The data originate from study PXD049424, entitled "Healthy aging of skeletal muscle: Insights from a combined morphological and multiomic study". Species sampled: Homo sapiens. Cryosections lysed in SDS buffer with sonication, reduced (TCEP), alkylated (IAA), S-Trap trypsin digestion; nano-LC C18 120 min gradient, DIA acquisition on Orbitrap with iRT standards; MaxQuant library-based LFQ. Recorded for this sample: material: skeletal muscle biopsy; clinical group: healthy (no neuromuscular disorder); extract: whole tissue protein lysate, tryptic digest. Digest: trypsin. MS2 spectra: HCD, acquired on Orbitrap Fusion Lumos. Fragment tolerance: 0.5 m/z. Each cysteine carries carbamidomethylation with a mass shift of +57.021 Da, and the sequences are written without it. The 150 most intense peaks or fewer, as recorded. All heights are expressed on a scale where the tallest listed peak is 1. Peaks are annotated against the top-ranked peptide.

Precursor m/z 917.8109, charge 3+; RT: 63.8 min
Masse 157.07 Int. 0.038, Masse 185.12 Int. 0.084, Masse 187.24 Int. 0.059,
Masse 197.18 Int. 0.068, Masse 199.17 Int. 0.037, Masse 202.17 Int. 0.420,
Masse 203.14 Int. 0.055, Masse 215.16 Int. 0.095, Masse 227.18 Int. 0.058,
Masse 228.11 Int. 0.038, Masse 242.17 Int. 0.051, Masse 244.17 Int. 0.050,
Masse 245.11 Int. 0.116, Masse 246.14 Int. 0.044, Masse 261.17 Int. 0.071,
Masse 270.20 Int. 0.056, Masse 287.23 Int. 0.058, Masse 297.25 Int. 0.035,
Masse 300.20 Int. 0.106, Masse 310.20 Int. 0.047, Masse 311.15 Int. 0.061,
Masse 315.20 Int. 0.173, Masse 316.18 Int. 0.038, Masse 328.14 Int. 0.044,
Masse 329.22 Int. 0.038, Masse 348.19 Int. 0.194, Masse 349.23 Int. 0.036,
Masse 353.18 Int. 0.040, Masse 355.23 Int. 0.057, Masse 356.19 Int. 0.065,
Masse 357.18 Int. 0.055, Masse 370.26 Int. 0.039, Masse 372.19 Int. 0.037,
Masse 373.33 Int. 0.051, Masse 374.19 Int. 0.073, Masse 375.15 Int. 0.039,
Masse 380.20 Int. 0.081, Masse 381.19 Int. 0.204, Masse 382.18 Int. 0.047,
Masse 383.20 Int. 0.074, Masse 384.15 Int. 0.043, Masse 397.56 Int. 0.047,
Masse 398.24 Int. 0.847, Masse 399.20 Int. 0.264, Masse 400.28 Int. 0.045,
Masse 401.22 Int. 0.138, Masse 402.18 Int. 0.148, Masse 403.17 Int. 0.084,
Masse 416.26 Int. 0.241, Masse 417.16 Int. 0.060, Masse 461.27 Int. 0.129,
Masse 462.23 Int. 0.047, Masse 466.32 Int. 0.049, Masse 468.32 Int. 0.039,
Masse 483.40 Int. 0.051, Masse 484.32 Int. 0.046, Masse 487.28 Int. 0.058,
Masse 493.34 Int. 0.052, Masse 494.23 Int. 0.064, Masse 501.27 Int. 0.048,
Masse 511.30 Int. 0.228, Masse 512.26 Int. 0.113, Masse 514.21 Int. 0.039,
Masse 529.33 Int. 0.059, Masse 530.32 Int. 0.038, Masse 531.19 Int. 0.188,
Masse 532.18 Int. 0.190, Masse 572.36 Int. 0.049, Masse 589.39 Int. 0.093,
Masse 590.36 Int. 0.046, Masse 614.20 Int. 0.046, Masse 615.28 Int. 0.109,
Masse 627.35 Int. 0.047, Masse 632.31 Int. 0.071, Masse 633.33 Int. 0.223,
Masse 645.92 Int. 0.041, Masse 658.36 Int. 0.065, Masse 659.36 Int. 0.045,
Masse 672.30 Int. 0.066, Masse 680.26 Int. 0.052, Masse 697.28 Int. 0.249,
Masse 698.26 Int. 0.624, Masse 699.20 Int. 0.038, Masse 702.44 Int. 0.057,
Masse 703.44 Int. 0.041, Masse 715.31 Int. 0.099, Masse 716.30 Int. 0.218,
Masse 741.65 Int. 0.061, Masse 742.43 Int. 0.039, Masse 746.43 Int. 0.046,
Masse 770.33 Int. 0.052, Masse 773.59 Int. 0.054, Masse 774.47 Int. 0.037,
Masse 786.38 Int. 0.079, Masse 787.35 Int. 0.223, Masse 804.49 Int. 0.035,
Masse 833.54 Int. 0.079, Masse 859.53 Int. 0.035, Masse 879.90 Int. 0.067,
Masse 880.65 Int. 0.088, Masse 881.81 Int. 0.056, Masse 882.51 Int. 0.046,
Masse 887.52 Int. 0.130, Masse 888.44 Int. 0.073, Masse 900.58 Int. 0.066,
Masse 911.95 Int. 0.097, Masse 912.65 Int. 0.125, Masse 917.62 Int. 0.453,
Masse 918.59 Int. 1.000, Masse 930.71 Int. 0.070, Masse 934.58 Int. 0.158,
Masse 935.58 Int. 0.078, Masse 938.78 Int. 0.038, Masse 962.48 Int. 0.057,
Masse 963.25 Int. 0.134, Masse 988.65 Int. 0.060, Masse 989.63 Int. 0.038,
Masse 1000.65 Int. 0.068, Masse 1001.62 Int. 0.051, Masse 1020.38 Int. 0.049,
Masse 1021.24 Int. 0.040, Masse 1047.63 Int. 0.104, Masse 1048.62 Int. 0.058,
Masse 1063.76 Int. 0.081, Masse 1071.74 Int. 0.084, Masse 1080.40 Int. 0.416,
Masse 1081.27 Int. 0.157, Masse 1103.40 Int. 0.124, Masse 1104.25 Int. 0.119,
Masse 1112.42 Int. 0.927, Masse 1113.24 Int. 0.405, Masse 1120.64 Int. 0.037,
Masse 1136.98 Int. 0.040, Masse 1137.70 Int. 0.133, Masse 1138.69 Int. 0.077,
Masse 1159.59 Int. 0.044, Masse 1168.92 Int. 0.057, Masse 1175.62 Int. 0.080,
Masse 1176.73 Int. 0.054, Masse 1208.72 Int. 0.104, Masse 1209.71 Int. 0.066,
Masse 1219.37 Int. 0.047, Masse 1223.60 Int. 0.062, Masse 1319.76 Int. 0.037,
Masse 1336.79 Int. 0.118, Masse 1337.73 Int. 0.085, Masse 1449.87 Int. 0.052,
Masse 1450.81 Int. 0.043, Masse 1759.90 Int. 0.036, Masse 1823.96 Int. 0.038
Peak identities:
261.17  y2
348.19  y3
461.27  y4
589.39  y5
702.44  y6
887.52  y8
1000.65  y9
1137.70  y10
1208.72  y11
1336.79  y12
1449.87  y13
1063.76  y19(2+)
1112.42  y20(2+)
1219.37  y22(2+)
202.17  b2
315.20  b3
416.26  b4
529.33  b5
244.17  y2-NH3
572.36  y5-NH3
185.12  b2-NH3
297.25  b3-H2O
398.24  b4-H2O
511.30  b5-H2O
287.23  a3
399.20  b4-H2O isotope
417.16  b4 isotope
462.23  y4 isotope
590.36  y5 isotope
888.44  y8 isotope
1001.62  y9 isotope
1138.69  y10 isotope
1209.71  y11 isotope
1337.73  y12 isotope
1450.81  y13 isotope
Top candidate: SNITIPSDTPEM[Oxidation]LQAHINALQISNK (prob. 0.90)
PTMs: oxidation on M12 | Formula: C117H195N33O41S | Calculated monoisotopic mass: 2750.3909 Da | Error: +7.3 ppm | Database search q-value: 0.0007 | Protein: Nebulin (NEB, P20929) | Species: Homo sapiens | Observed mass: 2750.411 Da